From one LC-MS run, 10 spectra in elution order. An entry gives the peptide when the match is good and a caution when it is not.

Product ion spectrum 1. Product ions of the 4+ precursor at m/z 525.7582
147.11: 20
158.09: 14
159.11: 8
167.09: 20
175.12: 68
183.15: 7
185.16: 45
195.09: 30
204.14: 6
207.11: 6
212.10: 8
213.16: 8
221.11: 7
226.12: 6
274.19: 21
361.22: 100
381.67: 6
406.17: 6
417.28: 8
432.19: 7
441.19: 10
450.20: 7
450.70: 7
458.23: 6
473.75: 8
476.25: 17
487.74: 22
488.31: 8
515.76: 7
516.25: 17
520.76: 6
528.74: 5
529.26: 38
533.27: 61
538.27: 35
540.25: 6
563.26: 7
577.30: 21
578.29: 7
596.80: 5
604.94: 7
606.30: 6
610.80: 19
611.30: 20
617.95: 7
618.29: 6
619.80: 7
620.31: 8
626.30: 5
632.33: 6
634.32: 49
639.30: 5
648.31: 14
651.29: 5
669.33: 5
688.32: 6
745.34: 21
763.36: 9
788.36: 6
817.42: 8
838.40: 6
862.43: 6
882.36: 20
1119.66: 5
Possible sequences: {"LVGHTSQNHTYVE[+57.0215]TDSVR": 0.35, "LVGHTSQNHTYVETD[+57.0215]SVR": 0.35}
Ion assignments for the leading candidate:
  158.09 y(1)-NH3
  175.12 y(1)
  185.16 a(2)
  213.16 b(2)
  274.19 y(2)
  361.22 y(3)
  458.23 y(4)-H2O
  476.25 y(4)
  487.74 b(9)++
  529.26 b(10)-H2O++
  538.27 b(10)++
  577.30 y(5)
  610.80 b(11)-H2O++
  611.30 b(11)-H2O++ 13C
  619.80 b(11)++
  620.31 b(11)++ 13C
  669.33 b(12)++
  745.34 y(6)-H2O
  763.36 y(6)
  788.36 y(13)-NH3++
  862.43 y(7)

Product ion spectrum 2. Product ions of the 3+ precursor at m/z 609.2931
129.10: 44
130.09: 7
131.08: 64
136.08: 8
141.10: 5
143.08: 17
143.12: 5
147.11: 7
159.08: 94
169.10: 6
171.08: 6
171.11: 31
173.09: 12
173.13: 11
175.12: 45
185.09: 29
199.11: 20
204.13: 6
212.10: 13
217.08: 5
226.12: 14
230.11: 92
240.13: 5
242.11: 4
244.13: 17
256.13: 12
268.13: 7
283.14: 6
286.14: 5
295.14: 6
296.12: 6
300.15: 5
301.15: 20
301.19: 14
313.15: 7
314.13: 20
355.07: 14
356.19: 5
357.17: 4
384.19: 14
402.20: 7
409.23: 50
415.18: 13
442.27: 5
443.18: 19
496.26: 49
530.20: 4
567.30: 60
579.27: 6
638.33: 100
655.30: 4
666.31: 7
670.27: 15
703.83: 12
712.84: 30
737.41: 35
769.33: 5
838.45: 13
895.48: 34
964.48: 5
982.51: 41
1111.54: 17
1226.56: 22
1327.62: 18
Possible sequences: unknown

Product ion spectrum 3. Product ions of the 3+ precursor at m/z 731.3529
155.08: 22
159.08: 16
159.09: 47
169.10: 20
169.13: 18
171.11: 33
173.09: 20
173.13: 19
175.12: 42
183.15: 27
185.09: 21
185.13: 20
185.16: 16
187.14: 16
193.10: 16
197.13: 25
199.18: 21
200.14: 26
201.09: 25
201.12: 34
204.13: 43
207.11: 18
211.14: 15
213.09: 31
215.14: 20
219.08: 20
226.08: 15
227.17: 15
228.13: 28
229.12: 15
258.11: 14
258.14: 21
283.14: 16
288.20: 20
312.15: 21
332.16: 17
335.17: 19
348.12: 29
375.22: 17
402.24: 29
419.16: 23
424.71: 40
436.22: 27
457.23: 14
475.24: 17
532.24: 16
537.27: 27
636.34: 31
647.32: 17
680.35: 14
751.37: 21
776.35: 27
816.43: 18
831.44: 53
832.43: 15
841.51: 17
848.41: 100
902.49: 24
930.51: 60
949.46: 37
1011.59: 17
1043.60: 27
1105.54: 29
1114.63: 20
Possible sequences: {"VAYGGAQEYFGVTPDVTTMGK as its M+1 isotope": 0.99}
Cleavages seen: 12 of 20
Organism: Phaeodactylum tricornutum
Ion assignments:
  171.11 b(2)
  204.13 y(2)
  258.14 int. GVT
  312.15 int. PDV
  335.17 y(3)
  424.71 y(8)++
  436.22 y(4)
  475.24 y(9)++
  537.27 y(5)
  636.34 y(6)
  647.32 b(7)
  751.37 y(7)
  776.35 b(8)
  848.41 y(8)
  949.46 y(9)
  1105.54 y(11)

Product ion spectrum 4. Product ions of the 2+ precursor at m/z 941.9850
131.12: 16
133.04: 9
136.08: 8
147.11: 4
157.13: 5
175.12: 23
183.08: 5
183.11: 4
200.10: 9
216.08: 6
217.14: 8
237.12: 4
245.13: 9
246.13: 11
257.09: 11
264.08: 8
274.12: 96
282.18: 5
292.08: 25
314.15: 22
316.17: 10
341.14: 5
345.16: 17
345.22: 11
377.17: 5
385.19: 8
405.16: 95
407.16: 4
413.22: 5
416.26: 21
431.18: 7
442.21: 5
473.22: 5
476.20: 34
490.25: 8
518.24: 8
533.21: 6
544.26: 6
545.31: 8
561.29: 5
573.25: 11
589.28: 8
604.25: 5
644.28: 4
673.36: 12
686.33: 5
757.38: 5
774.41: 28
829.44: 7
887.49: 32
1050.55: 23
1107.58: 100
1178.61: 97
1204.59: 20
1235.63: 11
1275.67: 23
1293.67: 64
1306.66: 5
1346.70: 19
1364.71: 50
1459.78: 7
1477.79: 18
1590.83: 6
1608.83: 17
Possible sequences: {"IC[+57.0215]M[+15.9949]LAVAGYLTQEAGIR as its M+1 isotope": 0.99}
Cleavages seen: 11 of 16
Ion assignments:
  133.04 immonium C(cam)
  136.08 immonium Y
  175.12 y(1)
  246.13 a(2)
  274.12 b(2)
  345.22 y(3)
  416.26 y(4)
  545.31 y(5)
  673.36 y(6)
  686.33 b(6)-H2O
  757.38 b(7)-H2O
  774.41 y(7)
  887.49 y(8)
  1050.55 y(9)
  1107.58 y(10)
  1178.61 y(11)
  1590.83 y(15)-H2O
  1608.83 y(15)

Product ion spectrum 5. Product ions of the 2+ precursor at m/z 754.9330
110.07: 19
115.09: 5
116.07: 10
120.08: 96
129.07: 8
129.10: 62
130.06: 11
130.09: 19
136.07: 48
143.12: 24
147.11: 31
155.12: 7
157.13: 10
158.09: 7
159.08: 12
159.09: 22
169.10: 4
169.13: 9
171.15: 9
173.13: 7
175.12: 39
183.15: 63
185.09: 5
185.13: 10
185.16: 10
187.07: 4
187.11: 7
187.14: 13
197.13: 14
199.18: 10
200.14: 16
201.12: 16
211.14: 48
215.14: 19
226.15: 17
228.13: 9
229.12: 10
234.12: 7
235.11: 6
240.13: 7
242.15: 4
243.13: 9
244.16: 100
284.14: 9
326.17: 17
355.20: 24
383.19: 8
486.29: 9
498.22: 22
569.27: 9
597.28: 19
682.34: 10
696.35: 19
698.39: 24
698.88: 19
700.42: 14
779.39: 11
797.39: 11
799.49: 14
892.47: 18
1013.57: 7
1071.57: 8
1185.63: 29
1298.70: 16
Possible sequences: {"IPLD[+57.0215]DVVTILEPK": 0.65, "IPLDD[+57.0215]VVTILEPK": 0.10}
Ion assignments for the leading candidate:
  129.10 y(1)-H2O
  130.09 y(1)-NH3
  147.11 y(1)
  183.15 a(2)
  211.14 b(2)
  226.15 y(2)-H2O
  244.16 y(2)
  355.20 y(3)-H2O
  383.19 int. PLD[+57.0215]
  486.29 y(4)
  498.22 int. PLD[+57.0215]D
  597.28 int. PLD[+57.0215]DV
  696.35 int. PLD[+57.0215]DVV
  698.39 y(12)++
  700.42 y(6)
  799.49 y(7)
  892.47 b(8)-H2O
  1013.57 y(9)
  1185.63 y(10)
  1298.70 y(11)

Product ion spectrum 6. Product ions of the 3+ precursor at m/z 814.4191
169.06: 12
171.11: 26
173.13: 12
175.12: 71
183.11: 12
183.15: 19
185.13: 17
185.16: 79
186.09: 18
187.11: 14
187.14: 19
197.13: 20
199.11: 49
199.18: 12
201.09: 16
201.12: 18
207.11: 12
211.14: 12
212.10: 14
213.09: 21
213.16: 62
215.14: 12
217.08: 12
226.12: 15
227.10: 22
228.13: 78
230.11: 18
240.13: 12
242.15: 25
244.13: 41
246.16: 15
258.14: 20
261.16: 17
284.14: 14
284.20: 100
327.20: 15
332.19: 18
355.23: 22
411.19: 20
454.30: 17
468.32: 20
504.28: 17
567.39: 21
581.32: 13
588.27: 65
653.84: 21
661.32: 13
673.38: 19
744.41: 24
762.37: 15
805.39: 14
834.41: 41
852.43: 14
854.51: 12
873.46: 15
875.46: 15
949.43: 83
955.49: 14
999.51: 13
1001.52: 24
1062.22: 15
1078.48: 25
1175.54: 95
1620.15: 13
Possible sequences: {"LVAVALLDSPWTPEN[+0.9840]GC[+57.0215]LTAANK": 0.99}
Cleavages seen: 11 of 22
Ion assignments:
  171.11 int. VA
  185.13 int. AL
  185.16 a(2)
  186.09 int. AN
  187.14 int. LT-CO
  197.13 int. LT-H2O
  199.11 int. TP
  213.16 b(2)
  215.14 int. LT
  227.10 int. PE
  242.15 int. AVA
  244.13 y(2)-NH3
  261.16 y(2)
  284.14 int. PW
  284.20 b(3)
  332.19 y(3)
  355.23 int. AVAL
  454.30 b(5)
  504.28 y(5)
  567.39 b(6)
  588.27 y(11)++
  834.41 y(8)
  949.43 y(9)
  1078.48 y(10)
  1175.54 y(11)

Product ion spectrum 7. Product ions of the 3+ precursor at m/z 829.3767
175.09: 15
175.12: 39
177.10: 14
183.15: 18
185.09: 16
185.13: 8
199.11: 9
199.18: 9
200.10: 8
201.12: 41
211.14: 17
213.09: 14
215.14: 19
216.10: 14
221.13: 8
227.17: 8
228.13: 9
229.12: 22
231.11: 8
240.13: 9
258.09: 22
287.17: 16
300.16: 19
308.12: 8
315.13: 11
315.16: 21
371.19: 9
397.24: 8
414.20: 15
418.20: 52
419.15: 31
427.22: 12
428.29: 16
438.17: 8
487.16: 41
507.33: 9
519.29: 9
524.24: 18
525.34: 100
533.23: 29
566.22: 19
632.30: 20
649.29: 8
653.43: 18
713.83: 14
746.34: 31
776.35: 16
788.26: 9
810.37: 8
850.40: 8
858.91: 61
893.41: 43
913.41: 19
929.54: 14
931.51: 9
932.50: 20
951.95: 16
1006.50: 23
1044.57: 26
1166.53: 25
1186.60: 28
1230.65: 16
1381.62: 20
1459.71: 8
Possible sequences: {"N[+0.9840]GYTFWPC[+57.0215]NDWDFEKPPIAK": 0.90}
Cleavages seen: 10 of 19
Ion assignments:
  201.12 y(2)-NH3
  308.12 a(3)
  419.15 b(4)-H2O
  428.29 y(4)
  487.16 int. PC[+57.0215]ND
  525.34 y(5)
  566.22 b(5)-H2O
  653.43 y(6)
  788.26 int. PC[+57.0215]NDWD
  810.37 y(13)++
  850.40 y(14)-NH3++
  858.91 y(14)++
  929.54 y(8)
  951.95 y(15)++
  1044.57 y(9)
  1230.65 y(10)
  1459.71 y(12)

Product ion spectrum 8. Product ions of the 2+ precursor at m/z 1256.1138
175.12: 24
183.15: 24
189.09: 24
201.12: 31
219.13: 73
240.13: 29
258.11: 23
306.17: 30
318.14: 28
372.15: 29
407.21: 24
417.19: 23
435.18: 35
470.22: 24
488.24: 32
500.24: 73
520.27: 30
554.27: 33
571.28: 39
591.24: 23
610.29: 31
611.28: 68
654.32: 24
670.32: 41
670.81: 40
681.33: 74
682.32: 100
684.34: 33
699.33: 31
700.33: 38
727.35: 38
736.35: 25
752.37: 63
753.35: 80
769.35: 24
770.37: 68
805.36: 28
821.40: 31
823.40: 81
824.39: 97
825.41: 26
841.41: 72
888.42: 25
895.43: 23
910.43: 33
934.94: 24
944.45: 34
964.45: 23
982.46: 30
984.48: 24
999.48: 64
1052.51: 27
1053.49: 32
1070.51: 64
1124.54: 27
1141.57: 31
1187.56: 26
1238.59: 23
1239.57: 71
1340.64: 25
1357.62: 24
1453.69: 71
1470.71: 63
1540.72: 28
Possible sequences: {"QKD[+57.0215]QAAAASAAADTISTLDAFTSSL": 0.25, "[+57.0215]-QKDQAAAASAAADTISTLDAFTSSL": 0.05}
Ion assignments for the leading candidate:
  189.09 int. ST
  201.12 y(2)-H2O
  219.13 y(2)
  240.13 b(2)-NH3
  258.11 int. AAD
  306.17 y(3)
  372.15 int. D[+57.0215]QA
  407.21 y(4)
  435.18 int. DAFT
  500.24 int. KD[+57.0215]QA
  571.28 b(12)++
  610.29 b(5)-H2O
  611.28 b(5)-NH3
  670.32 b(14)-H2O++
  670.81 b(14)-NH3++
  681.33 b(6)-H2O
  682.32 b(6)-NH3
  699.33 b(6)
  727.35 b(15)-NH3++
  752.37 b(7)-H2O
  753.35 b(7)-NH3
  770.37 b(7)
  821.40 b(17)-NH3++
  823.40 b(8)-H2O
  824.39 b(8)-NH3
  841.41 b(8)
  910.43 b(9)-H2O
  934.94 b(19)-H2O++
  982.46 b(10)-NH3
  999.48 b(10)
  1052.51 b(11)-H2O
  1053.49 b(11)-NH3
  1070.51 b(11)
  1124.54 b(12)-NH3
  1141.57 b(12)
  1238.59 b(13)-H2O
  1239.57 b(13)-NH3
  1357.62 b(14)
  1453.69 b(15)-NH3
  1470.71 b(15)
  1540.72 b(16)-NH3

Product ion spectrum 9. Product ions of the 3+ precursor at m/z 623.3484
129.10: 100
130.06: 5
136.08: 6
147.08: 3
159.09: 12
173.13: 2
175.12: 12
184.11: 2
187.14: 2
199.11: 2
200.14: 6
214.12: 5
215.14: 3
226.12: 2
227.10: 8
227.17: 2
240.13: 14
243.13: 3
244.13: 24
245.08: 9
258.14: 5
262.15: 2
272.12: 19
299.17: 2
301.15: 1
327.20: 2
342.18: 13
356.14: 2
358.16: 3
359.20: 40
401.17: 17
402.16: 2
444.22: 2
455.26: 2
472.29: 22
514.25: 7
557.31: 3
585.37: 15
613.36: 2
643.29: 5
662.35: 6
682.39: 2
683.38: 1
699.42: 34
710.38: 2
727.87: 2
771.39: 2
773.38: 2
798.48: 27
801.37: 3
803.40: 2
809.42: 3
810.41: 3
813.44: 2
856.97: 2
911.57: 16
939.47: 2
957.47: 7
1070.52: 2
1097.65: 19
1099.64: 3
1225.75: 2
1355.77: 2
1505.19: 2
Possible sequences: {"[+57.0215]-VDEIEKWIVNLLPSR": 0.70}
Ion assignments:
  129.10 a(1)
  159.09 immonium W
  175.12 y(1)
  214.12 int. VN
  215.14 int. EI-CO
  227.17 int. LL
  240.13 int. EK-H2O
  243.13 int. EI
  244.13 a(2)
  245.08 int. DE
  258.14 int. EK
  262.15 y(2)
  272.12 b(2)
  327.20 int. IVN
  342.18 y(3)-NH3
  358.16 int. DEI
  359.20 y(3)
  401.17 b(3)
  444.22 int. EKW
  455.26 y(4)-NH3
  472.29 y(4)
  514.25 b(4)
  557.31 int. IEKW
  585.37 y(5)
  613.36 y(10)++
  643.29 b(5)
  682.39 y(6)-NH3
  699.42 y(6)
  771.39 b(6)
  798.48 y(7)
  911.57 y(8)
  939.47 b(7)-H2O
  957.47 b(7)
  1097.65 y(9)
  1225.75 y(10)

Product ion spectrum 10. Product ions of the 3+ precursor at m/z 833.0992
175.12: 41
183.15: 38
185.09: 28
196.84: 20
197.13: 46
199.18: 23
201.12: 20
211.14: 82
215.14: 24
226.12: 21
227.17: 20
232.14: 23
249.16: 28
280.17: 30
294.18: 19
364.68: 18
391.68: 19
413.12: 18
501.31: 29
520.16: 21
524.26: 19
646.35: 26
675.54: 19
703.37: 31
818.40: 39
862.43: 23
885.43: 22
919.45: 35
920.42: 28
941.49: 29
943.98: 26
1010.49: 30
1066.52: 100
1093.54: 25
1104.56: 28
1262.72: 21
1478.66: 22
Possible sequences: unassigned

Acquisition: organism=Phaeodactylum tricornutum. Sample details: material: cells. Protease for the digest: trypsin. The peptides were measured on Q Exactive Plus.